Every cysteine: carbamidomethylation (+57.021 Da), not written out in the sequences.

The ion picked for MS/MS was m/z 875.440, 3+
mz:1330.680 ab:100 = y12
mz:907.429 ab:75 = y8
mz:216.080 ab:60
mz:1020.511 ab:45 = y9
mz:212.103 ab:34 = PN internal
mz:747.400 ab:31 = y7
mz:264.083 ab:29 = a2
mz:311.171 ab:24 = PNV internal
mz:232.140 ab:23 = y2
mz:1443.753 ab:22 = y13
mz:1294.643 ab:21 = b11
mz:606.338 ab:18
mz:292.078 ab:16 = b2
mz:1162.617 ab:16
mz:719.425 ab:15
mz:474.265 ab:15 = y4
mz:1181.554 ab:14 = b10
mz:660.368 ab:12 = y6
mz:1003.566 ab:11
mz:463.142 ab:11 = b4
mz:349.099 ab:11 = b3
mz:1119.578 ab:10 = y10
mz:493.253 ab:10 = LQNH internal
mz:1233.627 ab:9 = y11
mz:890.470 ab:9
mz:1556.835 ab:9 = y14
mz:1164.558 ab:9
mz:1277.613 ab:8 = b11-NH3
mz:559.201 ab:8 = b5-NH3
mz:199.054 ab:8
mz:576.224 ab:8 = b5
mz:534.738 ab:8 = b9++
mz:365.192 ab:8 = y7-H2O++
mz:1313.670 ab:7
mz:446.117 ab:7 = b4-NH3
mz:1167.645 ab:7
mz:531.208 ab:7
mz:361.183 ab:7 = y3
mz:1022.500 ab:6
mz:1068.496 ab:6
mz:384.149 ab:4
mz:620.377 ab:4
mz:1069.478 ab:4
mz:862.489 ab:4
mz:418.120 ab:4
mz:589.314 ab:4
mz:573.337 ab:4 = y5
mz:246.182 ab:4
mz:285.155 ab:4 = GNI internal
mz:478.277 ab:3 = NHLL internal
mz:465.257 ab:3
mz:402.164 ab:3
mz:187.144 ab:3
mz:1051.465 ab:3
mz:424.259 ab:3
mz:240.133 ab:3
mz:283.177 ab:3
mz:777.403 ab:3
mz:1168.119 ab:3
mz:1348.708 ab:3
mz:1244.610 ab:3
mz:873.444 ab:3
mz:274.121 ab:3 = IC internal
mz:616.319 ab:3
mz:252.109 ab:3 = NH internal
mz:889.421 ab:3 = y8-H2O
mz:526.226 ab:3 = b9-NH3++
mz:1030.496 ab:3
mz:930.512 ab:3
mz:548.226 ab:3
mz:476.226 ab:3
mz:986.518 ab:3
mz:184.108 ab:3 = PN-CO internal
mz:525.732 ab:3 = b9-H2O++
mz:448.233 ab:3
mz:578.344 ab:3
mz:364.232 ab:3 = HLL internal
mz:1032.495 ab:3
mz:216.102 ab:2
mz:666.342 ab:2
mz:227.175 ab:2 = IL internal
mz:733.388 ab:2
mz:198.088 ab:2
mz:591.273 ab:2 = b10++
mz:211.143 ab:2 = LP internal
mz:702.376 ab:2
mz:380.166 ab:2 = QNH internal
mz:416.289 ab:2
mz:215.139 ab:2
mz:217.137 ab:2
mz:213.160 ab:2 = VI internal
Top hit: CMGNILQNHLLPNVICSSVIEGR (0.99)
PTMs: only the fixed ones
Chemical formula: C110H186N34O34S3
Theoretical neutral mass: 2623.3033 Da
Intensity explained: 68%
Bonds covered: 17 of 22
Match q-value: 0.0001
Order taken from the database: C1-M2, L6-H9, G22-R23

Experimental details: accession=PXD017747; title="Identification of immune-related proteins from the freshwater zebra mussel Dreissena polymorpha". The sample is from Dreissena polymorpha. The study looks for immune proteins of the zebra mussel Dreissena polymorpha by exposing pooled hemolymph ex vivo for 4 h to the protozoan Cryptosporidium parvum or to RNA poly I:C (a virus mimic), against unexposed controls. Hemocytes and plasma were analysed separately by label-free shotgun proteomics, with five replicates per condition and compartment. The peptides result from digestion with trypsin. The experiment used Q Exactive HF as its mass spectrometer.